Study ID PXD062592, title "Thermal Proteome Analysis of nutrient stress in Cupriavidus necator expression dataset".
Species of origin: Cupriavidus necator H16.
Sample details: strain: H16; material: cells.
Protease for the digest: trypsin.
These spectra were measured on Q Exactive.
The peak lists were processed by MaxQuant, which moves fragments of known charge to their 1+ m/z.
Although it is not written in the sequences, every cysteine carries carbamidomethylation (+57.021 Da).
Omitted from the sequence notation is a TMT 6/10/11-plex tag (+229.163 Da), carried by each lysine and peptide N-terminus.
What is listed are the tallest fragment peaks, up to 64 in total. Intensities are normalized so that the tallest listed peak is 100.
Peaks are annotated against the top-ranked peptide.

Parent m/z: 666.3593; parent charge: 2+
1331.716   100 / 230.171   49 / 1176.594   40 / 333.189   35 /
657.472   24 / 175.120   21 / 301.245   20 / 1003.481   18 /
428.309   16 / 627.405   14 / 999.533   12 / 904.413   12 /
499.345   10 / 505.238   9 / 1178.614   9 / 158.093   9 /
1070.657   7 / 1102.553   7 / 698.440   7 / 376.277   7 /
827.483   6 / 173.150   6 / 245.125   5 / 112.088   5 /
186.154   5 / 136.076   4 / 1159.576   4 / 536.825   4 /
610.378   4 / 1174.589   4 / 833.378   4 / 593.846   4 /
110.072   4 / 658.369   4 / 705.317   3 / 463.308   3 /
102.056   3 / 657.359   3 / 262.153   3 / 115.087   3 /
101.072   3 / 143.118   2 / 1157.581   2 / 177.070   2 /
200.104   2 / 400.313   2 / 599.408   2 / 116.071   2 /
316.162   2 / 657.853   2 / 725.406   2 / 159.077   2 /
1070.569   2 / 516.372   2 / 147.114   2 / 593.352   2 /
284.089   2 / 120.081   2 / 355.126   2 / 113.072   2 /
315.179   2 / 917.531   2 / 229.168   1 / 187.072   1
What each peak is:
y1 +R 175.120
y2 +S 262.153
y3 +A 333.189
y5 +GD 505.238
y7 +AE 705.317
y8 +Q 833.378
y9 +A 904.413
y10 +V 1003.481
b2 +VV 428.309
b3 +A 499.345
b4 +Q 627.405
b5 +A 698.440
b6 +E 827.483
b8 +GD 999.533
b9 +A 1070.569
y1-NH3 158.093
y2-NH3 245.125
y3-H2O 315.179
y3-NH3 316.162
b4-NH3 610.378
a1 301.245
a2 400.313
a4 599.408
parent-H2O²⁺ 657.359
parent-NH3²⁺ 657.853
parent 1331.716
internal-AS 159.077
internal-EG 187.072
internal-AQ 200.104
imm. Q 101.072
imm. E 102.056
imm. R-NH3 112.088
whole tag 230.171
Call: VVAQAEGDASR
Conf.: very high, 99%
Mods: only the fixed ones
Chemical formula: C52[13C]4H95N16[15N]O20
Calculated monoisotopic mass: 1330.7044 Da
Precursor error: -0.3 ppm
Intensity explained: 70%
Bond coverage: 9 of 10
Observed mass: 1330.704 Da